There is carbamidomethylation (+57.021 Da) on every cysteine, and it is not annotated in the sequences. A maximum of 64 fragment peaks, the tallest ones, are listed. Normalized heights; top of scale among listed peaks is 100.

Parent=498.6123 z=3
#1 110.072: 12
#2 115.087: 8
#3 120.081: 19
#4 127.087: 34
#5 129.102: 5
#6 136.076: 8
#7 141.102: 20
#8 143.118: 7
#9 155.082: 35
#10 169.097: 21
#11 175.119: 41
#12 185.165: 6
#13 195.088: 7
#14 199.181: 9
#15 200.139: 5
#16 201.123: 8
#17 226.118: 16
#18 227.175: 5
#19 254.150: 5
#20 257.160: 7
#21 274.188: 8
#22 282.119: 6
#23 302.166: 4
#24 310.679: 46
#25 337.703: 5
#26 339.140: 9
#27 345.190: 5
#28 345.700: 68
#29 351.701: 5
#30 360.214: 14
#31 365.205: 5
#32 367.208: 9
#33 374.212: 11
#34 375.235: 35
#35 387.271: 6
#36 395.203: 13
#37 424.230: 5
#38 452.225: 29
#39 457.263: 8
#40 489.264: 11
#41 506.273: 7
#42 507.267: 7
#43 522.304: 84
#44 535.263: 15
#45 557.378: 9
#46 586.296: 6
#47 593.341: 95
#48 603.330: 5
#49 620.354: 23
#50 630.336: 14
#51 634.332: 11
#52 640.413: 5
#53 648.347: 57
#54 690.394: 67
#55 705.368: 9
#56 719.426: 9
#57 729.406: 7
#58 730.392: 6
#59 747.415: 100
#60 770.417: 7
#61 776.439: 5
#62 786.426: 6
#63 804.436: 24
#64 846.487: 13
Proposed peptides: {"LSGHGPVVGPAFTVR": "very strong"}
Elemental formula: C68H108N20O18
Calculated monoisotopic mass: 1492.8150 Da
Explained intensity: 79%
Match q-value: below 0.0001
Protein: Putative 4-hydroxy-4-methyl-2-oxoglutarate aldolase (FRAAL4659, Q0RGT5)
Position in protein: 29-43
Taxon: Frankia alni
Order not fixed by the main ion series: L1-S2, G3-H4, P6-V7
Interpreted peaks:
#1 110.072: 12 "H immonium"
#2 115.087: 8 "?"
#3 120.081: 19 "F immonium"
#4 127.087: 34 "int(GP-CO)"
#5 129.102: 5 "?"
#6 136.076: 8 "?"
#7 141.102: 20 "int(PA-CO)"
#8 143.118: 7 "?"
#9 155.082: 35 "int(GP)"
#10 169.097: 21 "int(PA)"
#11 175.119: 41 "y1"
#12 185.165: 6 "?"
#13 195.088: 7 "int(GH)"
#14 199.181: 9 "?"
#15 200.139: 5 "?"
#16 201.123: 8 "b2"
#17 226.118: 16 "int(GPA)"
#18 227.175: 5 "?"
#19 254.150: 5 "int(GPV)"
#20 257.160: 7 "y2-NH3"
#21 274.188: 8 "y2"
#22 282.119: 6 "int(SGH)"
#23 302.166: 4 "?"
#24 310.679: 46 "?"
#25 337.703: 5 "?"
#26 339.140: 9 "int(SGHG)"
#27 345.190: 5 "?"
#28 345.700: 68 "y6²⁺"
#29 351.701: 5 "?"
#30 360.214: 14 "?"
#31 365.205: 5 "b8-H2O²⁺"
#32 367.208: 9 "a4"
#33 374.212: 11 "b8²⁺"
#34 375.235: 35 "y3"
#35 387.271: 6 "?"
#36 395.203: 13 "b4"
#37 424.230: 5 "a5"
#38 452.225: 29 "b5"
#39 457.263: 8 "?"
#40 489.264: 11 "?"
#41 506.273: 7 "?"
#42 507.267: 7 "?"
#43 522.304: 84 "y4"
#44 535.263: 15 "?"
#45 557.378: 9 "?"
#46 586.296: 6 "?"
#47 593.341: 95 "y5"
#48 603.330: 5 "?"
#49 620.354: 23 "a7"
#50 630.336: 14 "b7-H2O"
#51 634.332: 11 "?"
#52 640.413: 5 "?"
#53 648.347: 57 "b7"
#54 690.394: 67 "y6"
#55 705.368: 9 "?"
#56 719.426: 9 "?"
#57 729.406: 7 "b8-H2O"
#58 730.392: 6 "y7-NH3"
#59 747.415: 100 "b8"
#60 770.417: 7 "?"
#61 776.439: 5 "a9"
#62 786.426: 6 "b9-H2O"
#63 804.436: 24 "b9"
#64 846.487: 13 "y8"

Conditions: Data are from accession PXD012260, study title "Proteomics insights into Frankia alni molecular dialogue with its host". Sample origin: Frankia alni ACN14a. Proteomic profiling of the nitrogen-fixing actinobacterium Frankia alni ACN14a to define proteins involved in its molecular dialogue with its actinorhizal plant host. Sample details: strain: ACN14a. Digest: trypsin. The peptides were measured on Q Exactive.